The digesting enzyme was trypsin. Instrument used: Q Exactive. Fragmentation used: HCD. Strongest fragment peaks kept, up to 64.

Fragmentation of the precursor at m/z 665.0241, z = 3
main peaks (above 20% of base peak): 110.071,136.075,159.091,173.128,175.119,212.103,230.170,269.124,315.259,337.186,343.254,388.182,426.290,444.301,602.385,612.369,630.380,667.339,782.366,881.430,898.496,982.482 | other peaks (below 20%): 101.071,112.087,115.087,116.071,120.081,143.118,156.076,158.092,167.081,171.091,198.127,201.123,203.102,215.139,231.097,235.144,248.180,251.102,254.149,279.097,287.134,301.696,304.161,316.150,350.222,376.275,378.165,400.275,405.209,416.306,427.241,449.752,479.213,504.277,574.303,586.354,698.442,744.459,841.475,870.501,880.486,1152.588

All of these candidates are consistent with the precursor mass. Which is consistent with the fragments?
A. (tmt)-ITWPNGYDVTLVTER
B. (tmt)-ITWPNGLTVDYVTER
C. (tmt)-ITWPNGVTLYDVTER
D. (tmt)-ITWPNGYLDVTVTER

Candidate B. For the b and y ions, the match counts are 10 for A, 14 for B, 11 for C and 10 for D.

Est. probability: 99%
Peak labels: 175.119 = y1, 304.161 = y2, 405.209 = y3, 504.277 = y4, 667.339 = y5, 782.366 = y6, 881.430 = y7, 982.482 = y8, 1152.588 = y10, 343.254 = b1, 444.301 = b2, 630.380 = b3, 841.475 = b5, 898.496 = b6, 158.092 = y1-17, 287.134 = y2-17, 388.182 = y3-17, 426.290 = b2-18, 612.369 = b3-18, 880.486 = b6-18, 315.259 = a1, 416.306 = a2, 602.385 = a3, 870.501 = a6, 173.128 = TV-28 internal, 201.123 = TV internal, 203.102 = TE-28 internal, 212.103 = PN internal, 215.139 = LT internal, 231.097 = TE internal, 251.102 = DY-28 internal, 269.124 = PNG internal, 279.097 = DY internal, 316.150 = TVD internal, 378.165 = VDY internal, 479.213 = TVDY internal, 112.087 = imm(R-17), 136.075 = imm(Y), 159.091 = imm(W), 230.170 = tag ion